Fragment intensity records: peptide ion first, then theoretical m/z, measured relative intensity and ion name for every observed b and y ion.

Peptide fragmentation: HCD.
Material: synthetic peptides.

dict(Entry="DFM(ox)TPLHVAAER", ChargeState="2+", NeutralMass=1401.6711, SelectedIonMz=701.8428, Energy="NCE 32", peaks=[
    (175.119, 29, "y(1)"),
    (263.103, 15, "b(2)"),
    (341.685, 19, "y(6)²⁺"),
    (375.199, 7, "y(3)"),
    (410.138, 26, "b(3)"),
    (446.236, 18, "y(4)"),
    (446.754, 32, "y(8)²⁺"),
    (497.277, 10, "y(9)²⁺"),
    (545.304, 19, "y(5)"),
    (570.795, 22, "y(10)²⁺"),
    (644.329, 14, "y(11)²⁺"),
    (682.363, 27, "y(6)"),
    (795.447, 16, "y(7)"),
    (892.500, 100, "y(8)"),
    (993.548, 34, "y(9)")
])

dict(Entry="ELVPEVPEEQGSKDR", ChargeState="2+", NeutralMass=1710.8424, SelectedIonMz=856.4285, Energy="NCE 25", peaks=[
    (175.119, 2, "y(1)"),
    (243.134, 19, "b(2)"),
    (290.146, 1, "y(2)"),
    (342.202, 5, "b(3)"),
    (439.255, 1, "b(4)"),
    (523.249, 4, "y(9)²⁺"),
    (562.294, 1, "y(5)"),
    (568.298, 3, "b(5)"),
    (572.783, 6, "y(10)²⁺"),
    (637.305, 1, "y(11)²⁺"),
    (667.366, 5, "b(6)"),
    (685.831, 100, "y(12)²⁺"),
    (690.353, 2, "y(6)"),
    (735.365, 11, "y(13)²⁺"),
    (791.907, 1, "y(14)²⁺"),
    (819.396, 1, "y(7)"),
    (948.438, 1, "y(8)"),
    (1045.491, 35, "y(9)"),
    (1144.559, 4, "y(10)"),
    (1273.602, 2, "y(11)"),
    (1370.655, 30, "y(12)"),
    (1469.723, 1, "y(13)"),
    (1537.738, 1, "b(14)")
])

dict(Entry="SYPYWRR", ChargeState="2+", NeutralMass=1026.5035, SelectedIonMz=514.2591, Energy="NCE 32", peaks=[
    (175.119, 41, "y(1)"),
    (251.103, 16, "b(2)"),
    (389.211, 100, "y(5)²⁺"),
    (470.743, 6, "y(6)²⁺"),
    (680.363, 8, "y(4)"),
    (777.415, 28, "y(5)")
])

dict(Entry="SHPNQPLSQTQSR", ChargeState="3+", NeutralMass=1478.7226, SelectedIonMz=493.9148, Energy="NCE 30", peaks=[
    (175.119, 3, "y(1)"),
    (218.601, 1, "b(4)²⁺"),
    (225.098, 19, "b(2)"),
    (246.132, 1, "y(4)²⁺"),
    (262.151, 4, "y(2)"),
    (282.630, 18, "b(5)²⁺"),
    (310.162, 1, "y(5)²⁺"),
    (322.151, 1, "b(3)"),
    (331.156, 20, "b(6)²⁺"),
    (353.678, 1, "y(6)²⁺"),
    (387.698, 3, "b(7)²⁺"),
    (390.210, 9, "y(3)"),
    (431.214, 3, "b(8)²⁺"),
    (436.194, 5, "b(4)"),
    (458.746, 7, "y(8)²⁺"),
    (491.257, 27, "y(4)"),
    (522.775, 1, "y(9)²⁺"),
    (564.253, 91, "b(5)"),
    (619.316, 25, "y(5)"),
    (628.323, 1, "y(11)²⁺"),
    (653.313, 1, "b(12)²⁺"),
    (661.305, 2, "b(6)"),
    (706.348, 100, "y(6)"),
    (774.389, 5, "b(7)"),
    (819.432, 6, "y(7)"),
    (861.421, 1, "b(8)"),
    (916.485, 7, "y(8)"),
    (989.480, 1, "b(9)")
])

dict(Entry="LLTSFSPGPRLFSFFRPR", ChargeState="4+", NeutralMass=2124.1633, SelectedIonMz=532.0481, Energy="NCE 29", peaks=[
    (227.175, 14, "b(2)"),
    (328.223, 4, "b(3)"),
    (521.956, 4, "y(13)³⁺"),
    (570.979, 12, "y(14)³⁺"),
    (599.990, 16, "y(15)³⁺"),
    (633.672, 100, "y(16)³⁺"),
    (671.367, 10, "y(17)³⁺"),
    (738.915, 4, "y(12)²⁺"),
    (782.431, 3, "y(13)²⁺"),
    (899.481, 4, "y(15)²⁺"),
    (1550.837, 3, "b(14)")
])

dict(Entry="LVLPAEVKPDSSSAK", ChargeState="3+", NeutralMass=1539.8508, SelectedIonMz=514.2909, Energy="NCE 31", peaks=[
    (147.113, 5, "y(1)"),
    (213.160, 50, "b(2)"),
    (218.150, 2, "y(2)"),
    (305.182, 2, "y(3)"),
    (326.244, 3, "b(3)"),
    (346.167, 2, "y(7)²⁺"),
    (392.214, 1, "y(4)"),
    (410.214, 1, "y(8)²⁺"),
    (423.297, 1, "b(4)"),
    (459.748, 2, "y(9)²⁺"),
    (479.246, 7, "y(5)"),
    (524.269, 5, "y(10)²⁺"),
    (559.788, 15, "y(11)²⁺"),
    (594.273, 1, "y(6)"),
    (608.314, 100, "y(12)²⁺"),
    (623.376, 1, "b(6)"),
    (664.856, 53, "y(13)²⁺"),
    (691.326, 27, "y(7)"),
    (714.391, 4, "y(14)²⁺"),
    (819.421, 10, "y(8)"),
    (918.489, 7, "y(9)"),
    (1047.532, 4, "y(10)"),
    (1118.569, 4, "y(11)"),
    (1215.622, 2, "y(12)")
])

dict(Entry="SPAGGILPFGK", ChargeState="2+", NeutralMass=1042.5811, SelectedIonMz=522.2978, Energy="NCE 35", peaks=[
    (147.113, 6, "y(1)"),
    (185.092, 51, "b(2)"),
    (204.134, 20, "y(2)"),
    (256.129, 22, "b(3)"),
    (313.151, 6, "b(4)"),
    (351.203, 9, "y(3)"),
    (370.172, 5, "b(5)"),
    (448.255, 100, "y(4)"),
    (478.782, 52, "y(10)²⁺"),
    (483.256, 8, "b(6)"),
    (561.340, 19, "y(5)"),
    (596.340, 5, "b(7)"),
    (674.424, 3, "y(6)"),
    (693.393, 1, "b(8)"),
    (731.445, 11, "y(7)"),
    (788.466, 41, "y(8)"),
    (840.461, 1, "b(9)"),
    (859.504, 38, "y(9)"),
    (956.556, 1, "y(10)")
])

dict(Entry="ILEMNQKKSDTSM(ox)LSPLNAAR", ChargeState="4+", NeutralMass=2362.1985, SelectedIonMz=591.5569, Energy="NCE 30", peaks=[
    (175.119, 5, "y(1)"),
    (227.175, 16, "b(2)"),
    (317.193, 4, "y(3)"),
    (321.190, 25, "y(6)²⁺"),
    (356.218, 5, "b(3)"),
    (364.706, 3, "y(7)²⁺"),
    (431.236, 18, "y(4)"),
    (459.234, 1, "b(12)³⁺"),
    (508.246, 4, "b(13)³⁺"),
    (544.320, 10, "y(5)"),
    (574.952, 8, "b(15)³⁺"),
    (594.308, 5, "b(10)²⁺"),
    (607.302, 3, "b(16)³⁺"),
    (641.373, 100, "y(6)"),
    (688.348, 5, "b(12)²⁺"),
    (713.017, 3, "y(19)³⁺"),
    (728.405, 13, "y(7)"),
    (730.370, 6, "b(20)³⁺"),
    (761.866, 16, "b(13)²⁺"),
    (818.408, 7, "b(14)²⁺"),
    (841.489, 5, "y(8)")
])

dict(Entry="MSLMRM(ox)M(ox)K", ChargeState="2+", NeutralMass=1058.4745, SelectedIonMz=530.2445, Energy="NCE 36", peaks=[
    (147.113, 34, "y(1)"),
    (219.080, 100, "b(2)"),
    (294.148, 11, "y(2)"),
    (332.164, 20, "b(3)"),
    (364.666, 3, "y(5)²⁺"),
    (383.674, 3, "b(6)²⁺"),
    (421.208, 23, "y(6)²⁺"),
    (441.184, 6, "y(3)"),
    (463.204, 3, "b(4)"),
    (464.724, 39, "y(7)²⁺"),
    (597.285, 15, "y(4)"),
    (619.305, 20, "b(5)"),
    (728.325, 34, "y(5)"),
    (766.341, 12, "b(6)"),
    (841.409, 28, "y(6)"),
    (928.441, 40, "y(7)")
])

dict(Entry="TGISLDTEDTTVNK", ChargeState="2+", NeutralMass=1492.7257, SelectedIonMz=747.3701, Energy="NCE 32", peaks=[
    (147.113, 27, "y(1)"),
    (159.076, 38, "b(2)"),
    (261.156, 47, "y(2)"),
    (272.160, 31, "b(3)"),
    (359.193, 30, "b(4)"),
    (360.224, 22, "y(3)"),
    (461.272, 19, "y(4)"),
    (472.277, 6, "b(5)"),
    (562.320, 27, "y(5)"),
    (677.346, 28, "y(6)"),
    (806.389, 25, "y(7)"),
    (907.437, 44, "y(8)"),
    (1022.464, 93, "y(9)"),
    (1135.548, 41, "y(10)"),
    (1222.580, 100, "y(11)")
])

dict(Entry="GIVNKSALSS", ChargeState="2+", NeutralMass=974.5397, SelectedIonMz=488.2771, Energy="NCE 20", peaks=[
    (106.050, 5, "y(1)"),
    (171.113, 40, "b(2)"),
    (193.082, 65, "y(2)"),
    (270.181, 16, "b(3)"),
    (306.166, 10, "y(3)"),
    (335.698, 1, "b(7)²⁺"),
    (377.203, 1, "y(4)"),
    (384.224, 3, "b(4)"),
    (392.240, 8, "b(8)²⁺"),
    (403.224, 37, "y(8)²⁺"),
    (435.756, 31, "b(9)²⁺"),
    (459.766, 1, "y(9)²⁺"),
    (464.235, 5, "y(5)"),
    (512.319, 3, "b(5)"),
    (592.330, 4, "y(6)"),
    (599.351, 3, "b(6)"),
    (670.388, 22, "b(7)"),
    (706.373, 47, "y(7)"),
    (783.472, 74, "b(8)"),
    (805.441, 100, "y(8)"),
    (870.504, 14, "b(9)")
])